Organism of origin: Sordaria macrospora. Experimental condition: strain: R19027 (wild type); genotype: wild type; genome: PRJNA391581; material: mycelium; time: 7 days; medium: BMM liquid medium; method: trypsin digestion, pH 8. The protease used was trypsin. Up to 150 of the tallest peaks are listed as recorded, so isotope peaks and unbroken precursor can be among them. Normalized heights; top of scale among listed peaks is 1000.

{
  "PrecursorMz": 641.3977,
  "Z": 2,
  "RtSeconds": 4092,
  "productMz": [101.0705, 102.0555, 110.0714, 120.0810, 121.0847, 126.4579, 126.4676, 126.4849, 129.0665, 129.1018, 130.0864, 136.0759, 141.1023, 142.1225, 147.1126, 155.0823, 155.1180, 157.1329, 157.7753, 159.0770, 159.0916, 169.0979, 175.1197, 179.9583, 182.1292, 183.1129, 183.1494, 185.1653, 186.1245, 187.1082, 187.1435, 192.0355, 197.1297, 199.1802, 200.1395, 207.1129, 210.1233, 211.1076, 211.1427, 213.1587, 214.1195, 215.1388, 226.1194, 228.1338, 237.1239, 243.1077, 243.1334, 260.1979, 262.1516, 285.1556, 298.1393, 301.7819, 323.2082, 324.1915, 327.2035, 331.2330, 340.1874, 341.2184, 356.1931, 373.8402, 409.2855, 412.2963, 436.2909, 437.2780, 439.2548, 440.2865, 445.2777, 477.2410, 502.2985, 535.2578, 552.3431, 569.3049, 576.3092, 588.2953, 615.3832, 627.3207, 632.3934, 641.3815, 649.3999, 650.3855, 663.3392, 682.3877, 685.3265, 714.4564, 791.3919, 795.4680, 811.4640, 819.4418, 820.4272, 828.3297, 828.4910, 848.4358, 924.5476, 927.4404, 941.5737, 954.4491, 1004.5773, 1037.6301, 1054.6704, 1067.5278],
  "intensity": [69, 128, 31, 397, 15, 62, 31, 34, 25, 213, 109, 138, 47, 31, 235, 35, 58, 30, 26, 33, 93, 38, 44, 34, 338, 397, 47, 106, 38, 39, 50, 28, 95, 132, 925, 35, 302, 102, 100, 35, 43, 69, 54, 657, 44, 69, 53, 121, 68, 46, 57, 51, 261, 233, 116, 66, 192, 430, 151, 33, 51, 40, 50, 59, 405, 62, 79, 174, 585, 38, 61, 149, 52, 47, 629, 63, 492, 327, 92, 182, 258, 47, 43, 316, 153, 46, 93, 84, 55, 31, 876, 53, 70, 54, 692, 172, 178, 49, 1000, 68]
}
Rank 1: QVLLNVIGNAIK
Assignment confidence: 0.99
Competing matches: n/a
Formula: C58H104N16O16
Precursor error: -0.6 ppm
Intensity explained: 63%
From protein: histidine kinase (SMACR_02513, A0A8S8ZRS0)
Position in protein: 855-866
Precursor neutral mass: 1280.781 Da
Order taken from the database: Q1-V2
Ions assigned:
ion	m/z
a1	101.07
y1-H2O	129.10
y1-NH3	130.09
y1	147.11
int. VL-CO	185.17
int. NV-CO	186.12
a2	200.14
b2-H2O	210.12
b2-NH3	211.11
int. VL	213.16
int. NV	214.12
b2	228.13
int. GNA	243.11
y2	260.20
int. IGN	285.16
b3-H2O	323.21
b3-NH3	324.19
int. LNV	327.20
y3	331.23
b3	341.22
int. IGNA	356.19
b4-H2O	436.29
b4-NH3	437.28
int. VLLN	440.29
y4	445.28
y5	502.30
y6	615.38
prec-H2O^2	632.39
b6-H2O	649.40
b6-NH3	650.39
y7	714.46
y8-NH3	811.46
y8	828.49
y9-NH3	924.55
y9	941.57
b10-H2O	1004.58
y10-NH3	1037.63
y10	1054.67